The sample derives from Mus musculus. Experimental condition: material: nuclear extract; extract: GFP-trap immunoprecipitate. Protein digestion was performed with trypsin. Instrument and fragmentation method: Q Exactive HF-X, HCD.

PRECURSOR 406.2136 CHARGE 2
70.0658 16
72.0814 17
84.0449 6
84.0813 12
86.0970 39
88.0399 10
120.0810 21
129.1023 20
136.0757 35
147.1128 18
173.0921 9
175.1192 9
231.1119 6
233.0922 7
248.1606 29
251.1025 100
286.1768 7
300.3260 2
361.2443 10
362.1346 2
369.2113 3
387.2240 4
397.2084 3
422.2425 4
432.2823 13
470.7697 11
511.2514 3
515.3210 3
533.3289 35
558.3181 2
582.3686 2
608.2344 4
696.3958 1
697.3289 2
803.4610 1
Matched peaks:
147.1128: y1 +K
248.1606: y2 +T
361.2443: y3 +L
432.2823: y4 +A
533.3289: y5 +T
696.3958: y6 +Y
129.1023: y1-H2O
515.3210: y5-H2O
362.1346: b3-H2O
88.0399: a1
251.1025: a2
397.2084: precursor-H2O^2
173.0921: internal-TA
286.1768: internal-TAL
387.2240: internal-TALT
84.0813: Imm-K-NH3
86.0970: Imm-L/I
136.0757: Imm-Y
First choice: DYTALTK
Est. probability: 99%
Modified residues: none
Calculated monoisotopic mass: 810.4123 Da
Precursor error: +0.4 ppm
Intensity explained: 75%
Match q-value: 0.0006
From protein: Transcriptional regulator ATRX (Atrx, Q61687)
Order taken from the database: none